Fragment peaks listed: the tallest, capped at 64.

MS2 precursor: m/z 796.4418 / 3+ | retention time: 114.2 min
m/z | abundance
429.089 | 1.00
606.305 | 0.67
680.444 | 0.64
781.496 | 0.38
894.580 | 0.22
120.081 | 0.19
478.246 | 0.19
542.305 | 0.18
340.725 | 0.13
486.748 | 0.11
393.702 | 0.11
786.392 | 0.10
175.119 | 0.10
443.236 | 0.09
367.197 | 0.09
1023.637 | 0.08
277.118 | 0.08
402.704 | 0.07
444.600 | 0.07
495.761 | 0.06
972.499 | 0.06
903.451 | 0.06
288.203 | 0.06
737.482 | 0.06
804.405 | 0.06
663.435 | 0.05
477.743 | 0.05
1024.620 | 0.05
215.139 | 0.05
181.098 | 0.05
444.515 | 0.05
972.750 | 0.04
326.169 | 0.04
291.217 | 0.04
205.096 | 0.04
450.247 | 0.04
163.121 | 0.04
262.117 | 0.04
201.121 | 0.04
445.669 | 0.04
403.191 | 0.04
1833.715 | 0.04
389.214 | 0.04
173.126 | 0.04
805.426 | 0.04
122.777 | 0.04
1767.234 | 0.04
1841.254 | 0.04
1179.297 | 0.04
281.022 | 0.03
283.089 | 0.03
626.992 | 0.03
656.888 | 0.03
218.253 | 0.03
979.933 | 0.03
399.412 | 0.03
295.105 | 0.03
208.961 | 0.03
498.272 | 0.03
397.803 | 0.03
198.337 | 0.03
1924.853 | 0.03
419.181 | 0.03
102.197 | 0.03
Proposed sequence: [iTRAQ4plex]-M[Oxidation]SVQPTVSLGGFEITPPVVLR (0.90)
Calculated mass: 2386.3052 Da; Error: -0.7 ppm; Explained intensity: 51%; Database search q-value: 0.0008; Protein: Nucleophosmin (NPM1, P06748); Position in protein: 81-101; Organism: Homo sapiens
Peak annotations: {"175.119": "y1", "288.203": "y2", "680.444": "y6", "340.725": "y6++", "781.496": "y7", "894.580": "y8", "478.246": "b3", "606.305": "b4", "804.405": "b6", "542.305": "b4-CH4SO", "786.392": "b6-H2O", "972.499": "b8-H2O", "450.247": "a3", "205.096": "int GF", "215.139": "int IT", "262.117": "int GGF", "277.118": "int FE", "120.081": "Imm-F"}

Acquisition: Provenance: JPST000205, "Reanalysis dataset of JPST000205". The material is from Homo sapiens. Conditions of this sample: strain: HCT116; material: cells; health: colorectal cancer; itraq mix: metastatic clone (116, 117) vs non-metastatic parent clone (114, 115). Digested with trypsin. The instrument used was LTQ Orbitrap Velos.